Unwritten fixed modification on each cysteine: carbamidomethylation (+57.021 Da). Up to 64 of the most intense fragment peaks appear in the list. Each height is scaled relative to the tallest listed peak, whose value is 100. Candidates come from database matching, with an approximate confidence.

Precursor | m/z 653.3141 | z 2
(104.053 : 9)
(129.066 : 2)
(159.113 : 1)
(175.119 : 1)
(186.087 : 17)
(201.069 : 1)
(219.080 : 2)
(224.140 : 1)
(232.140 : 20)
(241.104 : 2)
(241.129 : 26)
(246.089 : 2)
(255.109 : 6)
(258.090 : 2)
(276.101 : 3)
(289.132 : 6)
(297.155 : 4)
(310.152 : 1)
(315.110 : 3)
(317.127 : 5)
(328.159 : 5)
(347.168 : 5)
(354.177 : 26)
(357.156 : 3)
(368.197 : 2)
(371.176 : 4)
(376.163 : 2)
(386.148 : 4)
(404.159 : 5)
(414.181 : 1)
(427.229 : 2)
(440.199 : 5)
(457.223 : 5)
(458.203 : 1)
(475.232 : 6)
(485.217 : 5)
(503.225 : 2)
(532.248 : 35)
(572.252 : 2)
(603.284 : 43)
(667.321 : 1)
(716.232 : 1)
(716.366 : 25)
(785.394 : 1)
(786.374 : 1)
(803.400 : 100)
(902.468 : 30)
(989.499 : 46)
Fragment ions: y1 = 175.12; y2 = 232.14; y3 = 347.17; y5 = 532.25; y6 = 603.28; y7 = 716.37; y8 = 803.40; y9 = 902.47; y10 = 989.50; b2 = 129.07; b3 = 186.09; b4 = 317.13; b5 = 404.16; b6 = 503.23; y4-NH3 = 458.20; y8-H2O = 785.39; y8-NH3 = 786.37; b5-H2O = 386.15; b6-H2O = 485.22; b7-H2O = 572.25; a4 = 289.13; a5 = 376.16; a6 = 475.23; internal MS-H2O = 201.07; internal MS = 219.08; internal GGM = 246.09; internal GMS-H2O = 258.09; internal GMS = 276.10; Imm-M = 104.05
Peptide: AGGMSVSLAGQDGR [99%]
Chemical formula: C51H88N18O20S
Precursor mass error: -0.5 ppm
Backbone bonds with an ion: 11 of 13
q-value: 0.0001
Observed mass: 1304.614 Da

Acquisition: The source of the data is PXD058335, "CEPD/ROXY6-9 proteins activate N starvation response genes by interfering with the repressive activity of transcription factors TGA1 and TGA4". Species of origin: Arabidopsis thaliana. Conditions of this sample: strain: Col-0; material: root; treatment: biotin 150 µM, 1 h; extract: streptavidin pull-down of biotinylated proteins. Peptides were generated by digestion with trypsin. The experiment used Q Exactive HF as its mass spectrometer. Fragment m/z values are singly charged equivalents where a charge could be assigned, and as recorded otherwise.